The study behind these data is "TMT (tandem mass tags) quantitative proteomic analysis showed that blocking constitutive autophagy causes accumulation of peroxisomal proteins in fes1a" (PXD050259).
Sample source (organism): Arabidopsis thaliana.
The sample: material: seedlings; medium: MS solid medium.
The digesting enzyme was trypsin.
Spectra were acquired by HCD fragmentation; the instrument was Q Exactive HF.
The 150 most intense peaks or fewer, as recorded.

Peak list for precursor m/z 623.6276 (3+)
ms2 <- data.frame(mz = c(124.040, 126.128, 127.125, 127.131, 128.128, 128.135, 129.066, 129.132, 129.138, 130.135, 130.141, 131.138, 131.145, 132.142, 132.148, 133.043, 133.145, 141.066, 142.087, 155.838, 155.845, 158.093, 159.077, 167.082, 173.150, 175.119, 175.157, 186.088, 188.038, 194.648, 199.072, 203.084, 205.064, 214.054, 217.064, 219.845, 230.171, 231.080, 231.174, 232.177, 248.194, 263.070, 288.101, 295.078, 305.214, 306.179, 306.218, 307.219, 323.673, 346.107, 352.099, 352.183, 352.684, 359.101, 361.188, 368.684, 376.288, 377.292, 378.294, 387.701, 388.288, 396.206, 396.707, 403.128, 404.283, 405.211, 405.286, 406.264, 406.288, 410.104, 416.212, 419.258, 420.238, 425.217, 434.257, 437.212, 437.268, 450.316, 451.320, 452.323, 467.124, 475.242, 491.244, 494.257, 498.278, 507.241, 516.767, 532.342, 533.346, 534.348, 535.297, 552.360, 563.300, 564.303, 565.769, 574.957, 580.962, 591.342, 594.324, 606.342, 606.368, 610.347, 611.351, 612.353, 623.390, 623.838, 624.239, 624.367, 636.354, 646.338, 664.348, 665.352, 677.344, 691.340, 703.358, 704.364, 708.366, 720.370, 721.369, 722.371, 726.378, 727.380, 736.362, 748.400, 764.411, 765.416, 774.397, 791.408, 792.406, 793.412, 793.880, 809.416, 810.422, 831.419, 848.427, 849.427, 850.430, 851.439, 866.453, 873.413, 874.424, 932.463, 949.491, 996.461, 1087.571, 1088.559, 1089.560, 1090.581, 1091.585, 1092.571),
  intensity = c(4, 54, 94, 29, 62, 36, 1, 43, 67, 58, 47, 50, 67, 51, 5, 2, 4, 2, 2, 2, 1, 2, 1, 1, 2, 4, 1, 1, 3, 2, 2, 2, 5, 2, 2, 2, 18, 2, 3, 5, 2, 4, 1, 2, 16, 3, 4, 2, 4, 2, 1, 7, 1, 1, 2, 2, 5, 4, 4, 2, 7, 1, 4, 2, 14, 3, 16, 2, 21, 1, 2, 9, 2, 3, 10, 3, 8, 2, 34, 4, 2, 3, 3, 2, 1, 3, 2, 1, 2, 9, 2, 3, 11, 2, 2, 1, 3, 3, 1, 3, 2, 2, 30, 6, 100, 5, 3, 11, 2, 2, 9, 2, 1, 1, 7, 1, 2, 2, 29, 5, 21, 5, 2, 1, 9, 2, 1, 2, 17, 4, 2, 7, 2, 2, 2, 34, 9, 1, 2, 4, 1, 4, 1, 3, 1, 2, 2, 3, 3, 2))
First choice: [TMTpro]-EETGAGM[Oxidation]M[Oxidation]DC[Carbamidomethyl]K[TMTpro]
How sure: high
Next best: none close
PTMs: a TMTpro tag on the N-terminus, oxidation on M7, oxidation on M8, carbamidomethylation on C10 and a TMTpro tag on K11; Molecular formula: C62[13C]14H127N15[15N]4O28S3; Monoisotopic mass: 1867.8611 Da; Precursor error: -0.1 ppm; Order not fixed by the main ion series: none
Fragment annotation:
tag reporter	126.128
tag reporter	127.125
tag reporter	127.131
tag reporter	128.128
tag reporter	128.135
int(GA)	129.066
tag reporter	129.132
tag reporter	129.138
tag reporter	130.135
tag reporter	130.141
tag reporter	131.138
tag reporter	131.145
tag reporter	132.142
tag reporter	132.148
Imm-C(cam)	133.043
tag reporter	133.145
int(TG-H2O)	141.066
int(TG)	159.077
int(GAG)	186.088
int(GM[Oxidation])	205.064
int(M[Oxidation]D)	263.070
int(M[Oxidation]M[Oxidation])	295.078
cleaved tag	305.214
y2++	306.179
cleaved tag 13C	306.218
cleaved tag 13C2	307.219
int(GM[Oxidation]M[Oxidation])	352.099
y4-CH4SO++	405.211
a1	406.264
int(M[Oxidation]M[Oxidation]D)	410.104
b1	434.257
y4++	437.212
y1	451.320
y1 13C	452.323
int(GM[Oxidation]M[Oxidation]D)	467.124
b2	563.300
b2 13C	564.303
y2-NH3	594.324
y2	611.351
y2 13C	612.353
a3	636.354
b3-H2O	646.338
b3	664.348
b3 13C	665.352
b4-H2O	703.358
b4-H2O 13C	704.364
y3-H2O	708.366
b4	721.369
b4 13C	722.371
y3	726.378
y3 13C	727.380
a5	764.411
a5 13C	765.416
b5-H2O	774.397
b5	792.406
b5 13C	793.412
y4-CH4SO	809.416
y4-CH4SO 13C	810.422
b6-H2O	831.419
b6	849.427
b6 13C	850.430
b6 13C2	851.439
y4	873.413
b7-CH4SO	932.463
b7	996.461